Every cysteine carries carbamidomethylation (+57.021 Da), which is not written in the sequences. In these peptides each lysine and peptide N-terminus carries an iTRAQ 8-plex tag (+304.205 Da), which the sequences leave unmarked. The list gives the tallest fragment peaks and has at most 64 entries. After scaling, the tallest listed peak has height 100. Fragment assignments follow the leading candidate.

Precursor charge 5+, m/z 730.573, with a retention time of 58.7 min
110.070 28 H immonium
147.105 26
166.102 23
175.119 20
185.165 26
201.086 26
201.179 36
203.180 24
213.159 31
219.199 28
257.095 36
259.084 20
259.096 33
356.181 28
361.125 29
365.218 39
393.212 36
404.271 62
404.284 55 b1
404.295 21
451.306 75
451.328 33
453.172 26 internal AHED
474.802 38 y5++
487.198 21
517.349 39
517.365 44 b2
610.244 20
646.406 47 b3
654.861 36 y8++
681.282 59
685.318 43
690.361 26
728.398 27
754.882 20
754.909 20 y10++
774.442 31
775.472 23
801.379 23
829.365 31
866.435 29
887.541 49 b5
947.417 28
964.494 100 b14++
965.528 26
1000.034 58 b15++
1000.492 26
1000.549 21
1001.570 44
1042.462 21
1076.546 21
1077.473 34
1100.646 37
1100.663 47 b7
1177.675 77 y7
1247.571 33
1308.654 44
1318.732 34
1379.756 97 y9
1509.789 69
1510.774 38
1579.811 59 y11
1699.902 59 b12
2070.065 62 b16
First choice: VLEQLNVFAHEDIDAAAEAMNDMPIRK
Certainty: near certain, 99%
Formula: C145[13C]14H258N42[15N]2O49S2
Calculated mass: 3647.8901 Da
Share of listed intensity explained: 37%
Backbone bonds with an ion: 14 of 26
Observed mass: 3647.829 Da

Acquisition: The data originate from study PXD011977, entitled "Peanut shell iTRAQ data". Sample from Arachis hypogaea. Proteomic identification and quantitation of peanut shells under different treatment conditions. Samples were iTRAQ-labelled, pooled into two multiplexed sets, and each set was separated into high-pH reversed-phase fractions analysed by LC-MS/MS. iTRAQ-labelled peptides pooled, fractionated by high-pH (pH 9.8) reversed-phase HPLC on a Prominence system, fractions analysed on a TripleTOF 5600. Recorded for this sample: run type: fraction series; material: shell; extract: high-pH reversed-phase peptide fraction; itraq channels: mixed treatment conditions. Digestion: trypsin. Acquired on TripleTOF 5600.